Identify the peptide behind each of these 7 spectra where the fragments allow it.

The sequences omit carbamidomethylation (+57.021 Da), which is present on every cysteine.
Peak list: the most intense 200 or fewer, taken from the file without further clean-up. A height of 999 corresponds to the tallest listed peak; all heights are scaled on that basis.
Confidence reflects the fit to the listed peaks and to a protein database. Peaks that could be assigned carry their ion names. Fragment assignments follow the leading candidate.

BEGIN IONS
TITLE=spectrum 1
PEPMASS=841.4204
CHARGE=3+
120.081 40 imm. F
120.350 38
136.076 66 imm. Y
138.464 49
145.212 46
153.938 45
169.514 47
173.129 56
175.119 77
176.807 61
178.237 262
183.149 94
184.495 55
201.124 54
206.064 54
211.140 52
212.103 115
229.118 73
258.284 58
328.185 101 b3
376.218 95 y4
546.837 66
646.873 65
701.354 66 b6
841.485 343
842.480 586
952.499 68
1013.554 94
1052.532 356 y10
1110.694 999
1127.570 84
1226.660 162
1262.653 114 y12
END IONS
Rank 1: VLDMIENAYPNPLTVDDFVTAGK (confidence 0.60)

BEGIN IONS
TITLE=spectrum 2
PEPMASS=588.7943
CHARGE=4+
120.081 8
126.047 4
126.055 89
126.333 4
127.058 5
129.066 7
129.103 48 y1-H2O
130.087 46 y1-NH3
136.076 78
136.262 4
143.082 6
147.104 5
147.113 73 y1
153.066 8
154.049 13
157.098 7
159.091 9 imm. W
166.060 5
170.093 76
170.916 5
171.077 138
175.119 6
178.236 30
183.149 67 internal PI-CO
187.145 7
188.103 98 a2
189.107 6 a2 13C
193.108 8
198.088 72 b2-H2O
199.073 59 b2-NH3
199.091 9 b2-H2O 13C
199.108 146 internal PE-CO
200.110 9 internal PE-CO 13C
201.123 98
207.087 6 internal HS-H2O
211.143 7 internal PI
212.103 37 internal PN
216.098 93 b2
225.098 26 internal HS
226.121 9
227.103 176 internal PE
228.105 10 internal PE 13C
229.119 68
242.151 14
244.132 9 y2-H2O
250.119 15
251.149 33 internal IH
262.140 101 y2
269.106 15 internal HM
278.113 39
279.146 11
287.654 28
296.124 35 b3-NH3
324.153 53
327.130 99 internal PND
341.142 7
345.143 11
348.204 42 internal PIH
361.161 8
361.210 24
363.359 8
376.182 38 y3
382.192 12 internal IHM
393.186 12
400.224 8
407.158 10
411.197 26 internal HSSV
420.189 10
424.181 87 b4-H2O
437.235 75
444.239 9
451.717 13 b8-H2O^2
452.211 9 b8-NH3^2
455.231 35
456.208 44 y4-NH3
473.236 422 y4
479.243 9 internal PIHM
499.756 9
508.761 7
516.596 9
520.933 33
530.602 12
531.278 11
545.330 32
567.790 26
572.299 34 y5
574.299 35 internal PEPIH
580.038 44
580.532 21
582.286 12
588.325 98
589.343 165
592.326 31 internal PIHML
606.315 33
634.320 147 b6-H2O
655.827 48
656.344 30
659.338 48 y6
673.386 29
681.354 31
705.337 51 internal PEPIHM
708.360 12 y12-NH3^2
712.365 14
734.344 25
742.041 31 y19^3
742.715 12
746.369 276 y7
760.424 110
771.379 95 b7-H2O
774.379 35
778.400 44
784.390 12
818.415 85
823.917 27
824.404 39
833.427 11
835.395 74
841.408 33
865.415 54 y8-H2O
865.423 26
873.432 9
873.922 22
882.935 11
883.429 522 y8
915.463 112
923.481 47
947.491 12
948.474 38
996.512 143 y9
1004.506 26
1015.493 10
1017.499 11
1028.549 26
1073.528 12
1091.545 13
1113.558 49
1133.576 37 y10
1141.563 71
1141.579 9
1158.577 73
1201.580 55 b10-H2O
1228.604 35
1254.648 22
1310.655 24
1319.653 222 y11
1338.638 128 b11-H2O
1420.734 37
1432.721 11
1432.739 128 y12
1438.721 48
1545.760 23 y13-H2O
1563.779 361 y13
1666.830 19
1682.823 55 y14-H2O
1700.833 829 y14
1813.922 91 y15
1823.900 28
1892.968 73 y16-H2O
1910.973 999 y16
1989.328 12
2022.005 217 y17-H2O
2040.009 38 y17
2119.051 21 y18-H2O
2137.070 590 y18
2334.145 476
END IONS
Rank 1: QSPEPIHMLWHIHSSVPNDK (confidence 0.99)

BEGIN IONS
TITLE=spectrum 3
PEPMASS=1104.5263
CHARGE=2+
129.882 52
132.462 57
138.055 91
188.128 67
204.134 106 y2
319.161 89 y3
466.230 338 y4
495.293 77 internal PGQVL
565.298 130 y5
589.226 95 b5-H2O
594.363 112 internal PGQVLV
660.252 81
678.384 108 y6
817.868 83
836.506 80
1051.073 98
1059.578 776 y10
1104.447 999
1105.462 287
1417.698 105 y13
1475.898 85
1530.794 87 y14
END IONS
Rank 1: ESENFALNDEPGQVLVFDGK (confidence 0.90)

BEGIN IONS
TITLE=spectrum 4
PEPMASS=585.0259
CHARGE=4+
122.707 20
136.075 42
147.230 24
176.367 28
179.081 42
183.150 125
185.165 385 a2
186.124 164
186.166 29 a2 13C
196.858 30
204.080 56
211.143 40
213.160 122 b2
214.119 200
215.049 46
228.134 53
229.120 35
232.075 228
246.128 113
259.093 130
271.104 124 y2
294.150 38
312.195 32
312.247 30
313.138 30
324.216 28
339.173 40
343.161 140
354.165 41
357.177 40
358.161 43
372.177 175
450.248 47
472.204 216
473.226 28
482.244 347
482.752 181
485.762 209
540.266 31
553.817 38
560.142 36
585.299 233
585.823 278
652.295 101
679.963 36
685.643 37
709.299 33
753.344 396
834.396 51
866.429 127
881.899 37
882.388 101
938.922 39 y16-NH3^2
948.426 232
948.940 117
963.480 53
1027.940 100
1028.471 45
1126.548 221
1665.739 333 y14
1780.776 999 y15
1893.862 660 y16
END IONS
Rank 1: IVACIDSLRPESEQTTHEHD (confidence 0.90)

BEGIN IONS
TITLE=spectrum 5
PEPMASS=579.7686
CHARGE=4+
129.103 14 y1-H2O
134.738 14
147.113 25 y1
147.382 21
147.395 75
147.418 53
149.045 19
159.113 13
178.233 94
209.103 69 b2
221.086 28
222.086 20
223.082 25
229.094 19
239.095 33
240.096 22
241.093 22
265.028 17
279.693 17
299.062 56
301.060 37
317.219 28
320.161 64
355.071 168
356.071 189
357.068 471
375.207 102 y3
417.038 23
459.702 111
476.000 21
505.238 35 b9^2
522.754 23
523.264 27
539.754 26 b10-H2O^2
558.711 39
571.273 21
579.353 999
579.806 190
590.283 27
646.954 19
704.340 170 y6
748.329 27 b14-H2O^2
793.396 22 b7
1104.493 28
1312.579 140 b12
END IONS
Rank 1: AHLDRAEESSTDNSVNNTPMK (confidence 0.90)

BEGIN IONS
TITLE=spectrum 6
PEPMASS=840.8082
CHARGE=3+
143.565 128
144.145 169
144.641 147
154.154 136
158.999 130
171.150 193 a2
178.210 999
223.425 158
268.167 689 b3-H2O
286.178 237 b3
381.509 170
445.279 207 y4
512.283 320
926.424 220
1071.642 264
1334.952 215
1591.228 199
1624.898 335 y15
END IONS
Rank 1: VVSVPAPFVPEDLVTQAQVVLQGK (confidence 0.60)

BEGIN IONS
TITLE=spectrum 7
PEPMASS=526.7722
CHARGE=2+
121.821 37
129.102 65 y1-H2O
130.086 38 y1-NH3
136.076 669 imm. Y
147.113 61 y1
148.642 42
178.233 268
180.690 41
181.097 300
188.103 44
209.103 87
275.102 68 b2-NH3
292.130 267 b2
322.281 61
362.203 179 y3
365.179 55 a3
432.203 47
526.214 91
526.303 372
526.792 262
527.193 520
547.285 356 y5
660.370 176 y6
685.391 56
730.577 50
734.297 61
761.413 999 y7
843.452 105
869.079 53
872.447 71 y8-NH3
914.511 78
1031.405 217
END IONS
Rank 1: YQTLGQSQK (confidence 0.99)

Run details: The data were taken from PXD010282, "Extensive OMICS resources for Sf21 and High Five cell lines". The study covers Spodoptera frugiperda and Trichoplusia ni. The proteins were cleaved with trypsin. The peak lists were processed by MaxQuant, which moves fragments of known charge to their 1+ m/z.